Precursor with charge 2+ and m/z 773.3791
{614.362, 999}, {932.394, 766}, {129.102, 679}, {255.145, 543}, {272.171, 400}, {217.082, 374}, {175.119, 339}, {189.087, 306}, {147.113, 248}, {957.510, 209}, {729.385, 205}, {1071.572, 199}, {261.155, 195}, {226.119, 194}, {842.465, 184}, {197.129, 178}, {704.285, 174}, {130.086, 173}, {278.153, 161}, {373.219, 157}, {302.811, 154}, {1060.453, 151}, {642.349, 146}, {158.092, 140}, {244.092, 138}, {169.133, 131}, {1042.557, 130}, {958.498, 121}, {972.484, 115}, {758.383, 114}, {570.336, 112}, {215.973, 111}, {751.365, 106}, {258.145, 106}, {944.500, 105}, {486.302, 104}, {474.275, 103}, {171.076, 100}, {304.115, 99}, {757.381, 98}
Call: SESERDIDQLTPR [firm, 99%]
Modifications: none
Calculated mass: 1544.7431 Da
Explained intensity: 58%
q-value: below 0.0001
Source protein: Pleiotrophic regulation of anaerobic respiration: response regulator for nar, frd, dms and tor genes (narL, B4EWG0)
Position in protein: 148-160
Precursor neutral mass: 1544.744 Da
Residues whose order the peaks leave open: S1-E2, E4-R5
Annotated peaks:
175.12,y1
272.17,y2
373.22,y3
486.30,y4
614.36,y5
729.39,y6
842.47,y7
957.51,y8
217.08,b2
304.12,b3
704.29,b6
932.39,b8
1060.45,b9
158.09,y1-NH3
255.15,y2-NH3
189.09,a2
244.09,internal DQ

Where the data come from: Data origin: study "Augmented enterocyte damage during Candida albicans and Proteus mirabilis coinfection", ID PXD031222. The study's record names Candida albicans and Proteus mirabilis HI4320. Conditions of this sample: strain: HI4320; medium: KBM cell culture medium; treatment: none (unconditioned medium); time: 5 h. The proteins were cleaved with trypsin. Tandem mass spectra were obtained on Q Exactive HF.